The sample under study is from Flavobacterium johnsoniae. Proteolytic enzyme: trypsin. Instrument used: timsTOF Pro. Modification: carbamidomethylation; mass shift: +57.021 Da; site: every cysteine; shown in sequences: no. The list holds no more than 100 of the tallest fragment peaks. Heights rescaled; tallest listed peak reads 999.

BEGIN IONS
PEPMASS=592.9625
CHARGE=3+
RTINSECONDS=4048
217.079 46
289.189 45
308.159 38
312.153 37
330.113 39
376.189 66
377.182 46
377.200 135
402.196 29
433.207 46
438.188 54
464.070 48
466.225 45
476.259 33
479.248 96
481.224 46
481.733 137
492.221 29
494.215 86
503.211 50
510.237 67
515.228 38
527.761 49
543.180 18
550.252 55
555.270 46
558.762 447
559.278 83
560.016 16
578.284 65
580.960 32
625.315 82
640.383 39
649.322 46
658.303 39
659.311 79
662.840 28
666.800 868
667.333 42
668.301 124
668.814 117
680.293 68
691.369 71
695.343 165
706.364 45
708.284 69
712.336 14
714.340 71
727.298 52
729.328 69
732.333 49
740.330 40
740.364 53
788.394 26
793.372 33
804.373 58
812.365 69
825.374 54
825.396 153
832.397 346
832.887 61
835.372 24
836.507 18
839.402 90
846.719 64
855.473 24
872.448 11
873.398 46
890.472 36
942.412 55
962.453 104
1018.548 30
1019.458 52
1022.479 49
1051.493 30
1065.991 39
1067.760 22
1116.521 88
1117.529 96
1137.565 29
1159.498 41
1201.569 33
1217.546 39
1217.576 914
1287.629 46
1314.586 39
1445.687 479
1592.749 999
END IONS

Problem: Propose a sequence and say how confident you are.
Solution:
#1 IAFLDTPGHEAFTAMR (prob. 99%)

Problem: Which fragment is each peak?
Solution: 377.200 -> y(3), 625.315 -> y(5), 825.396 -> y(7), 962.453 -> y(8), 481.733 -> y(8) 2+, 1019.458 -> y(9), 510.237 -> y(9) 2+, 1116.521 -> y(10), 558.762 -> y(10) 2+, 1217.576 -> y(11), 666.800 -> y(12) 2+, 1445.687 -> y(13), 1592.749 -> y(14), 832.397 -> y(15) 2+, 555.270 -> y(15) 3+, 550.252 -> y(10)-NH3 2+, 1314.586 -> y(12)-H2O, 658.303 -> y(12)-NH3 2+, 714.340 -> y(13)-H2O 2+, 376.189 -> internal FLD, 492.221 -> internal PGHEA, 1117.529 -> y(10) M+1